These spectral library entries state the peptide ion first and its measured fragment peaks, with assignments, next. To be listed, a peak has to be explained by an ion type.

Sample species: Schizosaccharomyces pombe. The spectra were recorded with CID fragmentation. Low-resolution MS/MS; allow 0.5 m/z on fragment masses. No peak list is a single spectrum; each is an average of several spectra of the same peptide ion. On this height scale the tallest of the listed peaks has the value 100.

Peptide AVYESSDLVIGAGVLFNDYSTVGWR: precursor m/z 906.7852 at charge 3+
-----
361.20	18 = y2+
418.30	80 = y3+
517.30	22 = y4+
618.40	22 = y5+
681.40	12 = b14++
705.40	37 = y6+
737.80	13 = b15++
821.40	23 = y15++
865.40	16 = b8+
868.40	16 = y7+
877.90	16 = y16++
964.30	33 = b9+
983.40	16 = y8+
1007.60	28 = b19++
1077.30	45 = b10+
1078.40	19 = b10+ 13C
1092.50	21 = b21-H2O++
1097.50	24 = y9+
1134.50	12 = b11+
1142.10	100 = b22-H2O++
1151.00	46 = b22++
1170.50	14 = b23-H2O++
1179.60	39 = b23++
1205.40	25 = b12+
1206.50	12 = b12+ 13C
1244.50	24 = y10+
1272.60	65 = b24++
1274.70	25 = y23++
1361.50	22 = b14+
-----
Assignment confidence: 99%